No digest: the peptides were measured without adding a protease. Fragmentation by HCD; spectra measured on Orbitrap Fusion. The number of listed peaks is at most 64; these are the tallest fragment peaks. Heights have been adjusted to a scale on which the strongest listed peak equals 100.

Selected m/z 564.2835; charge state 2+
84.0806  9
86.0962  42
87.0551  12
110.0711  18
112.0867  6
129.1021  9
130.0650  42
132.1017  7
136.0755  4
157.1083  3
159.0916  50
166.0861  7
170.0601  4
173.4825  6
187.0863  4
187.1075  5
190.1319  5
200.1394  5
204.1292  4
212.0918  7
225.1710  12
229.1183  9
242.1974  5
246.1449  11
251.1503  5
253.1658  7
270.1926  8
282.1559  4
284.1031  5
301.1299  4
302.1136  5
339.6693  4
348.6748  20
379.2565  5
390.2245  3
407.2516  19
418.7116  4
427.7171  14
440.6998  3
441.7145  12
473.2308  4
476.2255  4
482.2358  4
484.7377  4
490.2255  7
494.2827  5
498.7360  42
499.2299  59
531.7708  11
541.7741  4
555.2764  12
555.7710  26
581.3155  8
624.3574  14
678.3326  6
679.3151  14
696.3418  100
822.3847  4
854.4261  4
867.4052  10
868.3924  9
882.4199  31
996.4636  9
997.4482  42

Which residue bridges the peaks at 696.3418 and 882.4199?
Gap 186.0781: tryptophan (W), residue mass 186.0793.

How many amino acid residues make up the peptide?
9 amino acid residues.

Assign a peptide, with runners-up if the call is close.
RLHSSDWNL, 99%

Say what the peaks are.
imm L/I = 86.0962, imm N = 87.0551, imm H = 110.0711, imm R-NH3 = 112.0867, y1 = 132.1017, imm W = 159.0916, y2-NH3 = 229.1183, a2 = 242.1974, y2 = 246.1449, int(LH) = 251.1503, b2-NH3 = 253.1658, b2 = 270.1926, b5-H2O²⁺ = 282.1559, int(WN) = 301.1299, int(DW) = 302.1136, b6-H2O²⁺ = 339.6693, b6²⁺ = 348.6748, a3 = 379.2565, b3-NH3 = 390.2245, b3 = 407.2516, b7²⁺ = 441.7145, b8-NH3²⁺ = 490.2255, b4 = 494.2827, b8²⁺ = 498.7360, precursor-H2O²⁺ = 555.2764, precursor-NH3²⁺ = 555.7710, b5 = 581.3155, b6-H2O = 678.3326, b6-NH3 = 679.3151, b6 = 696.3418, a7 = 854.4261, b7 = 882.4199, b8 = 996.4636